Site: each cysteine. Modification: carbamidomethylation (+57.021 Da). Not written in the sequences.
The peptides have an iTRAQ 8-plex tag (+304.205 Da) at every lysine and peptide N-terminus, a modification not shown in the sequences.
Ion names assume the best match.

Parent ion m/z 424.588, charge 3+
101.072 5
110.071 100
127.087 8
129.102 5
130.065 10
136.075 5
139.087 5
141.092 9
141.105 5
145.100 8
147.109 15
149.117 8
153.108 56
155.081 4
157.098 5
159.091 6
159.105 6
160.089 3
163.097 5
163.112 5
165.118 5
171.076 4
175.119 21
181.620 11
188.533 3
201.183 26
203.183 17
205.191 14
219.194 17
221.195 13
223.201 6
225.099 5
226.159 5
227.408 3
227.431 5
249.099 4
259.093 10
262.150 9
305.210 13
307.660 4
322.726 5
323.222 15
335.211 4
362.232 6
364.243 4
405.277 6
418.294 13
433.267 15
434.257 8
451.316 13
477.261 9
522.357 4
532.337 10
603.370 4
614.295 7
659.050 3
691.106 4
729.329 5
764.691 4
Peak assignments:
451.32,y_1
226.16,y_1²⁺
522.36,y_2
362.23,b_1
433.27,b_2
532.34,b_3
603.37,b_4
405.28,a_2
305.21,tag ion
Hits:
* GAVAM(+15.99)AK, fairly confident, 90%
Mods: oxidation on M5 | Calculated mass: 1270.7529 Da | Matched intensity: 13% | Backbone bonds with an ion: 6 of 6 | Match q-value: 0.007 | Observed mass: 1270.742 Da | Residues whose order the peaks leave open: none

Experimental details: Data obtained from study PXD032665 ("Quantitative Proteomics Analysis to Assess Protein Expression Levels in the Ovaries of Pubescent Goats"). Sample species: Capra hircus. Experimental condition: strain: Anhui white goat; material: ovary; itraq mix: prepubertal and pubertal ovaries. Digestion was done with trypsin. Source instrument: Q Exactive HF.